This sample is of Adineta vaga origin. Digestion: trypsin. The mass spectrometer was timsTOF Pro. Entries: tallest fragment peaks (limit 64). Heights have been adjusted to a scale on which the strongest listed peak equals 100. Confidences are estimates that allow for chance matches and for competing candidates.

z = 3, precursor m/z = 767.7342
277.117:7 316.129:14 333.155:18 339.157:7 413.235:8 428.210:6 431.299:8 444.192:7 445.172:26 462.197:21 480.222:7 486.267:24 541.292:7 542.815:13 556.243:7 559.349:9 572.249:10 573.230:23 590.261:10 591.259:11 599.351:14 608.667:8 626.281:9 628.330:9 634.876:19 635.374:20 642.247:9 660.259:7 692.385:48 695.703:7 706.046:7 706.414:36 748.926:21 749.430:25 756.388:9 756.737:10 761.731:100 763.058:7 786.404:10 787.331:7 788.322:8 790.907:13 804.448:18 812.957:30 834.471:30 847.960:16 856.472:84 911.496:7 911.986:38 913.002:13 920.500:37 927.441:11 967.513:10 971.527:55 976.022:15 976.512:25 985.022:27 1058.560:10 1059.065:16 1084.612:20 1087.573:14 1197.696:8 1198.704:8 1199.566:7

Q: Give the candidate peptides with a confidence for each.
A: QGFEQSQIDALLHQFEIGIK
Est. probability: 0.99

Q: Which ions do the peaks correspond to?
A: 559.349 y(5); 706.414 y(6); 834.471 y(7); 971.527 y(8); 486.267 y(8)^2+; 1084.612 y(9); 542.815 y(9)^2+; 1197.696 y(10); 599.351 y(10)^2+; 634.876 y(11)^2+; 692.385 y(12)^2+; 748.926 y(13)^2+; 812.957 y(14)^2+; 856.472 y(15)^2+; 920.500 y(16)^2+; 985.022 y(17)^2+; 1058.560 y(18)^2+; 333.155 b(3); 462.197 b(4); 590.261 b(5); 804.448 y(14)-17^2+; 847.960 y(15)-17^2+; 911.496 y(16)-18^2+; 911.986 y(16)-17^2+; 976.022 y(17)-18^2+; 976.512 y(17)-17^2+; 316.129 b(3)-17; 444.192 b(4)-18; 445.172 b(4)-17; 572.249 b(5)-18; 573.230 b(5)-17; 660.259 b(6)-17; 787.331 b(7)-18; 788.322 b(7)-17; 1199.566 b(11)-18; 927.441 b(16)-18^2+; 761.731 precursor-18^3+; 277.117 FE internal; 413.235 IDAL internal; 428.210 QIDA internal; 635.374 y(11)^2+ M+1; 749.430 y(13)^2+ M+1; 1059.065 y(18)^2+ M+1; 1198.704 y(10) M+1

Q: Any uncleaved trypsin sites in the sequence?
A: No site was missed.